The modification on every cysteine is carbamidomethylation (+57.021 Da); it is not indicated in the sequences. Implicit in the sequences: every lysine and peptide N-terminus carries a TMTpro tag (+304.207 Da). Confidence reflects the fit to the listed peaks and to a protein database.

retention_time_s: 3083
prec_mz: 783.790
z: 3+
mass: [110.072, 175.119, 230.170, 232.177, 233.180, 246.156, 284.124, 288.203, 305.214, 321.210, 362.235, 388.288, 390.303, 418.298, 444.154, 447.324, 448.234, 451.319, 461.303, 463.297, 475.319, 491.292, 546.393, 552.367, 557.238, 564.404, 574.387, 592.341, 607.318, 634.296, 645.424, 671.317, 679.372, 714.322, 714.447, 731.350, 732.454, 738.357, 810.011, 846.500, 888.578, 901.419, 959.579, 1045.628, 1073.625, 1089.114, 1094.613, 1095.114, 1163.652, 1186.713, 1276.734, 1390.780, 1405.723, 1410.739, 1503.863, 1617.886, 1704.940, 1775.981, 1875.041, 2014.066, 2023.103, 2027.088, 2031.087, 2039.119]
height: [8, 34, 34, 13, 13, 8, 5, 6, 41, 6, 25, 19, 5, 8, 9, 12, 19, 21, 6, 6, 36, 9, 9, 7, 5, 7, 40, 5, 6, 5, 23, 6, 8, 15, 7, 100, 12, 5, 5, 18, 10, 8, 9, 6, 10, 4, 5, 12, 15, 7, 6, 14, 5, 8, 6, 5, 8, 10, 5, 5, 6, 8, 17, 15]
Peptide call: GLVASNLNLKPGECLR [99%]
Mods: only the fixed ones
Molecular formula: C90[13C]14H179N25[15N]4O29S
Calculated mass: 2348.3495 Da
Backbone bonds with an ion: 14 of 15
From protein: Galectin-1 (LGALS1, P09382)
Peptide ends: one end was not made by the enzyme
Annotated peaks: y6 at 731.35; cleaved tag at 305.21; b3 at 574.39; b2 at 475.32; y1 at 175.12; b1 at 362.24; b4 at 645.42; y3 at 448.23; b6 at 846.50; y7 at 1163.65; y6-17 at 714.32; y9 at 1390.78; a2 at 447.32; b5 at 732.45; y13 at 1775.98; b8 at 1073.63; a3 at 546.39; internal-PGEC at 444.15; b7 at 959.58; y12 at 1704.94; b5-18 at 714.45; b9 at 1186.71; y8 at 1276.73; a8 at 1045.63; y2 at 288.20; y10 at 1503.86; internal-PGE at 284.12; b10^2 at 810.01; y14 at 1875.04; y5 at 634.30; internal-PGECL at 557.24

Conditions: The specimen is from Homo sapiens. Sample conditions: strain: PC3; fraction: 18. Protease used: trypsin. Spectra were recorded on Q Exactive using HCD fragmentation.